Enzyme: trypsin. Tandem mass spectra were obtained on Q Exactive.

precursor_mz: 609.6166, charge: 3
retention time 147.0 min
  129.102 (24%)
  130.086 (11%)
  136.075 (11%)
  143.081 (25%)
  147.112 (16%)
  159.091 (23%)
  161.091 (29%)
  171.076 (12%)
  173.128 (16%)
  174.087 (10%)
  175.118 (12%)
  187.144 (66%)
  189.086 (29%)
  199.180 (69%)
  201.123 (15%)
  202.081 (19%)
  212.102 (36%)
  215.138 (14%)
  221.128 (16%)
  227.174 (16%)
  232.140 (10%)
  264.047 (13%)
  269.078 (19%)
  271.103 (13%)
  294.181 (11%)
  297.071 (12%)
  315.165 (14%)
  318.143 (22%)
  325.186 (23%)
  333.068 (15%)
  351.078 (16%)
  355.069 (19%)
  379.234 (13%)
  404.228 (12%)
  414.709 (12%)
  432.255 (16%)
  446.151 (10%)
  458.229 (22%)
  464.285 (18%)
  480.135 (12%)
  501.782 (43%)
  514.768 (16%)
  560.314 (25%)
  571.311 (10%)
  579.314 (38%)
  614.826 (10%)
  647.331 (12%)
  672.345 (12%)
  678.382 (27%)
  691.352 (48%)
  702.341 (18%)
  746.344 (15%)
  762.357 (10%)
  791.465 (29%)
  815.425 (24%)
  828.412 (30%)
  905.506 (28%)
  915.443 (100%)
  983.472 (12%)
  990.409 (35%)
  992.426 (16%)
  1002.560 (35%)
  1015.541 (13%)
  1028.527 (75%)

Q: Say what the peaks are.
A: {"y1": 175.12, "y2": 232.14, "y4": 432.26, "y5": 560.31, "y6": 691.35, "y7": 828.41, "y7++": 414.71, "y8": 915.44, "y8++": 458.23, "y9": 1028.53, "y9++": 514.77, "y10++": 571.31, "y11++": 614.83, "y13++": 746.34, "b2": 189.09, "b2-H2O": 171.08, "b3-H2O": 318.14, "a2": 161.09, "int(NSI)": 315.17, "int(C[Methylthio]NS-H2O)": 333.07, "int(C[Methylthio]NS)": 351.08}

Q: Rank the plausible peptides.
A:
1) STFC[Methylthio]NSIISHMQTVGR	99%

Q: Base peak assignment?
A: At m/z 915.443 the ion is y8, which denotes the last 8 residues (SHMQTVGR), charge 1+.

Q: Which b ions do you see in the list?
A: b2.